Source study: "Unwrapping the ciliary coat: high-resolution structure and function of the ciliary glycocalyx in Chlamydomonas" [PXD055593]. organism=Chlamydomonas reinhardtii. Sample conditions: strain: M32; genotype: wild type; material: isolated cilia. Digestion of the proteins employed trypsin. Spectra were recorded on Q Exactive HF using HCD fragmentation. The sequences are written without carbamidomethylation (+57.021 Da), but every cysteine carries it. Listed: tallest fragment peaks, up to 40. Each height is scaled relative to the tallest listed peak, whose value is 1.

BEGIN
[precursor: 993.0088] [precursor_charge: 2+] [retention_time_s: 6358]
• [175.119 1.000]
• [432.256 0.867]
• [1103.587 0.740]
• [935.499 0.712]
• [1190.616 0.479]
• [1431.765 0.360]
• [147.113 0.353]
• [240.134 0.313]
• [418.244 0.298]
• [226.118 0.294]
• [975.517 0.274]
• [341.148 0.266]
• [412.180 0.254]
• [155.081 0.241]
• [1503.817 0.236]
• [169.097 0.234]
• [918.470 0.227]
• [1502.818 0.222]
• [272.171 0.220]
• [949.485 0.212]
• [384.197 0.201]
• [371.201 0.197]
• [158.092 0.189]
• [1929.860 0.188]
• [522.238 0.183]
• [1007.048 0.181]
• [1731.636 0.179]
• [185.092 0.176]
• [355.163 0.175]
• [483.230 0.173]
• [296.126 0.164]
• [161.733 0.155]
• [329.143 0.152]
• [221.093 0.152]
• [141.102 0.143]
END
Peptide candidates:
1. DGPAAAAGALSPAPPPPDLSGR (0.90)
Modifications: none
Chemical formula: C86H137N25O29
Calculated monoisotopic mass: 1984.0014 Da
Precursor error: +0.8 ppm
Bonds covered: 9 of 21
Source protein: PLAT domain-containing protein (CHLRE_03g166800v5, A0A2K3DWS6)
Protein positions: 1790-1811
Protein's organism: Chlamydomonas reinhardtii
Measured neutral mass: 1984.003 Da
Order taken from the database: D1-A4, G8-L10, P12-A13, P14-D18, L19-G21
Annotated peaks: internal PA-CO 141.102; internal GP 155.081; y1-NH3 158.092; internal PA 169.097; y1 175.119; internal SP 185.092; internal GPA 226.118; internal PAA 240.134; b4 341.148; b5 412.180; y4 432.256; y9-NH3 918.470; y9 935.499; y11 1103.587; y12 1190.616; y15 1431.765; y16 1502.818; y16+i 1503.817